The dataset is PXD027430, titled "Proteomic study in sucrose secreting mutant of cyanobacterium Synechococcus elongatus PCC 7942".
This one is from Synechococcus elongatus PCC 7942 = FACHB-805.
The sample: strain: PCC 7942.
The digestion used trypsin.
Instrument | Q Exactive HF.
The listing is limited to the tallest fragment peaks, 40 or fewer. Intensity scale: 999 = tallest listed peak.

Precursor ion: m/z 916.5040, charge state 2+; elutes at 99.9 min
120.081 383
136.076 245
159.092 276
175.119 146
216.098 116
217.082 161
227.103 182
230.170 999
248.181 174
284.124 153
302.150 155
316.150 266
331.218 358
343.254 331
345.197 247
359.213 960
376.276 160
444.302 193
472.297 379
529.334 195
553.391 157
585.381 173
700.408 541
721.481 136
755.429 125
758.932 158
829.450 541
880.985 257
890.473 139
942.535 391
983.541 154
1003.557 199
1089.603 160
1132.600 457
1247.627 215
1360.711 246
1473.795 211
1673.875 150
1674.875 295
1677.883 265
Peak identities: immonium F at 120.081 | internal-PE at 227.103 | tag ion at 230.170 | y3 at 316.150 | a1 at 331.218 | b1 at 359.213 | a2 at 444.302 | b2 at 472.297 | b3 at 585.381 | b4 at 700.408 | b11(2+) at 758.932 | b5 at 829.450 | y8 at 890.473 | b6 at 942.535 | y9 at 1003.557 | b7 at 1089.603 | y10 at 1132.600 | y11 at 1247.627 | y12 at 1360.711 | y13 at 1473.795
Likeliest peptide: [TMT6plex]-EILDEIFATVRPEA
Confidence: confident, 99%
Precursor mass error: +0.2 ppm; Explained intensity: 65%; Backbone bonds with an ion: 8 of 13; Stretches of unproven order: A8-R11, P12-A14